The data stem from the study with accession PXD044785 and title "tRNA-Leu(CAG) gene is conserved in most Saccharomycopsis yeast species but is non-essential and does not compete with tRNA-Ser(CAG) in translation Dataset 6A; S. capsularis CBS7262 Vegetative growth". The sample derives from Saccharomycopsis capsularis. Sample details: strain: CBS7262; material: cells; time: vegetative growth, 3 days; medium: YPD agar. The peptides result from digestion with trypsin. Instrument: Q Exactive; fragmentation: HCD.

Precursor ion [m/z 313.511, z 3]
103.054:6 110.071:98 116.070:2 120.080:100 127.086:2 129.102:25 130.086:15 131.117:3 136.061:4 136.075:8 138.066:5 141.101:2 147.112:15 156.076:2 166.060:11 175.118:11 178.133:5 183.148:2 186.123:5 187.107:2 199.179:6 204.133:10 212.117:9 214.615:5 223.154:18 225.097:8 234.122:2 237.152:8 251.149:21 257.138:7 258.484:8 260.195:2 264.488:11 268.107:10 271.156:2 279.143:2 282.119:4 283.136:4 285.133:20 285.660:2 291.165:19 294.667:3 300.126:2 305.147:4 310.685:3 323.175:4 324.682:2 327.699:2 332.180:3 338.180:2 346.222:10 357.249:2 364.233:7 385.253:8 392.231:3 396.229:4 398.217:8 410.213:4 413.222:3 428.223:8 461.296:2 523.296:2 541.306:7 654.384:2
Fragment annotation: 110.071: H immonium; 120.080: F immonium; 129.102: y1-H2O; 130.086: y1-NH3; 147.112: y1; 186.123: y2-H2O; 187.107: y2-NH3; 204.133: y2; 214.615: y4 2+; 223.154: int HI-CO; 225.097: int HS; 251.149: int HI; 257.138: a2; 264.488: y7 3+; 271.156: y5 2+; 282.119: int HSG; 285.133: b2; 291.165: y3; 324.682: b5 2+; 327.699: y6 2+; 338.180: int LHS; 364.233: int HIL; 396.229: y7 2+; 398.217: b3; 410.213: y4-H2O; 428.223: y4; 523.296: y5-H2O; 541.306: y5; 654.384: y6
Peptide call: FHILHSGK
P(correct): 99%
Chemical formula: C44H67N13O10
Calculated monoisotopic mass: 937.5134 Da
Share of listed intensity explained: 73%
Bonds covered: 7 of 7
From protein: Phosphatidylinositol transfer protein SFH5 (DASC09_014220, A0AAV5QHM1)
Location: 241-248
Precursor neutral mass: 937.511 Da